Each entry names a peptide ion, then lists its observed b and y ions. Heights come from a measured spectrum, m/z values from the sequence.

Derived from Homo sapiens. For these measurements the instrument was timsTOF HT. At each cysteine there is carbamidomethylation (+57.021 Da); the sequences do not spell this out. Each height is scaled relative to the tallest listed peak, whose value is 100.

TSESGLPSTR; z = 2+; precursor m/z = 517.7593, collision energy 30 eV
m/z=717.39 | I=100 | annotation=y7; m/z=460.25 | I=82 | annotation=y4; m/z=630.36 | I=52 | annotation=y6; m/z=318.13 | I=45 | annotation=b3; m/z=933.46 | I=39 | annotation=y9; m/z=846.43 | I=34 | annotation=y8; m/z=573.34 | I=23 | annotation=y5

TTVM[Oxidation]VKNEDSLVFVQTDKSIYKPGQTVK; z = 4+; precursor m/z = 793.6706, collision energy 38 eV
m/z=629.36 | I=100 | annotation=y6; m/z=846.47 | I=51 | annotation=y15++; m/z=796.94 | I=50 | annotation=y14++; m/z=757.46 | I=49 | annotation=y7; m/z=1026.08 | I=43 | annotation=y18++; m/z=1070.04 | I=38 | annotation=b19++; m/z=920.00 | I=38 | annotation=y16++; m/z=920.52 | I=38 | annotation=y8; m/z=532.31 | I=37 | annotation=y5; m/z=548.27 | I=36 | annotation=b5
m/z=1121.51 | I=35 | annotation=b10; m/z=561.26 | I=34 | annotation=b10++; m/z=667.34 | I=33 | annotation=b12++; m/z=617.80 | I=29 | annotation=b11++; m/z=560.82 | I=29 | annotation=y10++; m/z=517.74 | I=28 | annotation=b9++; m/z=676.37 | I=27 | annotation=b6; m/z=682.38 | I=27 | annotation=y12++; m/z=969.54 | I=25 | annotation=y17++; m/z=1363.76 | I=23 | annotation=y12
m/z=1464.81 | I=21 | annotation=y13; m/z=624.87 | I=21 | annotation=y11++; m/z=1120.64 | I=19 | annotation=y10; m/z=1248.73 | I=17 | annotation=y11; m/z=449.21 | I=17 | annotation=b4; m/z=1034.48 | I=14 | annotation=b9; m/z=732.91 | I=13 | annotation=y13++; m/z=1234.60 | I=11 | annotation=b11

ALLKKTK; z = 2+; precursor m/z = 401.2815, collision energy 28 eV
m/z=248.16 | I=100 | annotation=y2; m/z=504.35 | I=78 | annotation=y4; m/z=376.26 | I=66 | annotation=y3; m/z=730.52 | I=46 | annotation=y6; m/z=617.43 | I=35 | annotation=y5

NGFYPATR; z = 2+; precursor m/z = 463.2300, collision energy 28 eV
m/z=444.26 | I=100 | annotation=y4; m/z=607.32 | I=77 | annotation=y5; m/z=319.14 | I=18 | annotation=b3; m/z=811.41 | I=17 | annotation=y7; m/z=754.39 | I=14 | annotation=y6; m/z=347.20 | I=8 | annotation=y3; m/z=276.17 | I=6 | annotation=y2; m/z=482.20 | I=6 | annotation=b4

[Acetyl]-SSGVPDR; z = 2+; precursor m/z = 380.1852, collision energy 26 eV
m/z=387.20 | I=100 | annotation=y3; m/z=543.29 | I=38 | annotation=y5; m/z=630.32 | I=29 | annotation=y6; m/z=290.15 | I=4 | annotation=y2; m/z=486.27 | I=4 | annotation=y4; m/z=373.17 | I=2 | annotation=b4; m/z=274.10 | I=2 | annotation=b3

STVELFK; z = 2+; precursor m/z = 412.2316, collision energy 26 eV
m/z=536.31 | I=100 | annotation=y4; m/z=736.42 | I=97 | annotation=y6; m/z=635.38 | I=90 | annotation=y5; m/z=294.18 | I=85 | annotation=y2; m/z=407.27 | I=61 | annotation=y3

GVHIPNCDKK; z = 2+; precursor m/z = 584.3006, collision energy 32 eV
m/z=407.24 | I=100 | annotation=b4; m/z=874.45 | I=99 | annotation=y7; m/z=664.31 | I=95 | annotation=y5; m/z=294.16 | I=79 | annotation=b3; m/z=761.36 | I=52 | annotation=y6

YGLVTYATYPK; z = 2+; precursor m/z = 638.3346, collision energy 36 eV
m/z=843.42 | I=100 | annotation=y7; m/z=942.49 | I=54 | annotation=y8; m/z=742.38 | I=36 | annotation=y6; m/z=334.18 | I=35 | annotation=b3; m/z=579.31 | I=34 | annotation=y5; m/z=508.28 | I=25 | annotation=y4; m/z=1112.60 | I=25 | annotation=y10; m/z=244.17 | I=22 | annotation=y2; m/z=407.23 | I=20 | annotation=y3; m/z=221.09 | I=11 | annotation=b2
m/z=1055.58 | I=8 | annotation=y9; m/z=433.24 | I=6 | annotation=b4; m/z=534.29 | I=4 | annotation=b5; m/z=697.36 | I=3 | annotation=b6; m/z=869.44 | I=3 | annotation=b8; m/z=768.39 | I=1 | annotation=b7; m/z=1032.50 | I=1 | annotation=b9; m/z=1129.56 | I=1 | annotation=b10

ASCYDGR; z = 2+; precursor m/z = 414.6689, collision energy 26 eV
m/z=670.26 | I=100 | annotation=y5; m/z=510.23 | I=90 | annotation=y4; m/z=232.14 | I=41 | annotation=y2; m/z=347.17 | I=33 | annotation=y3; m/z=757.29 | I=15 | annotation=y6

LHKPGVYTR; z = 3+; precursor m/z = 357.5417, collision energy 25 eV
m/z=439.23 | I=100 | annotation=y3; m/z=410.74 | I=75 | annotation=y7++; m/z=692.37 | I=44 | annotation=y6; m/z=346.69 | I=29 | annotation=y6++; m/z=251.15 | I=28 | annotation=b2; m/z=276.17 | I=22 | annotation=y2; m/z=538.30 | I=20 | annotation=y4; m/z=595.32 | I=14 | annotation=y5; m/z=820.47 | I=12 | annotation=y7

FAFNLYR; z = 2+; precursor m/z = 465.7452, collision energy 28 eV
m/z=712.38 | I=100 | annotation=y5; m/z=565.31 | I=52 | annotation=y4; m/z=783.41 | I=38 | annotation=y6; m/z=451.27 | I=24 | annotation=y3; m/z=338.18 | I=18 | annotation=y2; m/z=219.11 | I=13 | annotation=b2

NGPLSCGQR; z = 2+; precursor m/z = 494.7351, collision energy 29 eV
m/z=607.26 | I=100 | annotation=y5; m/z=720.35 | I=42 | annotation=y6; m/z=520.23 | I=39 | annotation=y4; m/z=874.42 | I=28 | annotation=y8; m/z=817.40 | I=24 | annotation=y7; m/z=360.20 | I=23 | annotation=y3